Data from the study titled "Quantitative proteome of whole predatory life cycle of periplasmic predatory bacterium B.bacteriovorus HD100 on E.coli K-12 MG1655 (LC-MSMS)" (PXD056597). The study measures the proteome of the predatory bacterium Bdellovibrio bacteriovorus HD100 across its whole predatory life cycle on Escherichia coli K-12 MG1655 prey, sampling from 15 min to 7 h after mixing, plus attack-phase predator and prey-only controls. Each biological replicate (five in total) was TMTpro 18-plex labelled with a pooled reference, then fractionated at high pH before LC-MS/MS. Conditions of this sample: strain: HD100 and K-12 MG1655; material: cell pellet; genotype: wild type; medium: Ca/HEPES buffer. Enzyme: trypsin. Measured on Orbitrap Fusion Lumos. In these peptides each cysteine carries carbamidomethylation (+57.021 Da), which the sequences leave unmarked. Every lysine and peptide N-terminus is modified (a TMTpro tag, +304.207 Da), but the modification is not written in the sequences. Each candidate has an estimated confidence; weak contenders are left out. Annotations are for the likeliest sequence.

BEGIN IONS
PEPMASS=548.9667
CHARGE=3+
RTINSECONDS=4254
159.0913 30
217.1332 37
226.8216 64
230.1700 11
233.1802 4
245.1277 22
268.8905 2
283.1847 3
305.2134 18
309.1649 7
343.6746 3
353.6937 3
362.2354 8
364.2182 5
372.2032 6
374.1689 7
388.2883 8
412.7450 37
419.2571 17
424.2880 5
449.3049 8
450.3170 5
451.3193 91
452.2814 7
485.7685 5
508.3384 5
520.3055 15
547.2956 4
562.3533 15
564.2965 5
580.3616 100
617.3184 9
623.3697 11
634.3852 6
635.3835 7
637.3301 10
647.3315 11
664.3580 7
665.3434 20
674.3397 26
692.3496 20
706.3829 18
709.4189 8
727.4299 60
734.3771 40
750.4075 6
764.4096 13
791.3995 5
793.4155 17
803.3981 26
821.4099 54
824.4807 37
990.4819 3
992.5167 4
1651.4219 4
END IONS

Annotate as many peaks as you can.
451.32 = y1 | 580.36 = y2 | 727.43 = y3 | 364.22 = y3^2+ | 824.48 = y4 | 412.75 = y4^2+ | 362.24 = b1 | 419.26 = b2 | 734.38 = b4 | 821.41 = b5 | 562.35 = y2-H2O | 709.42 = y3-H2O | 803.40 = b5-H2O | 520.31 = a3 | 706.38 = a4 | 793.42 = a5 | 217.13 = internal PF-CO | 245.13 = internal PF | 374.17 = internal PFE | 159.09 = W immonium | 305.21 = whole tag

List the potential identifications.
- GGEWSPFEK, probability 0.99

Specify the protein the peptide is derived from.
Polyketide cyclase (Bd3674, Q6MH82), residues 52 to 60.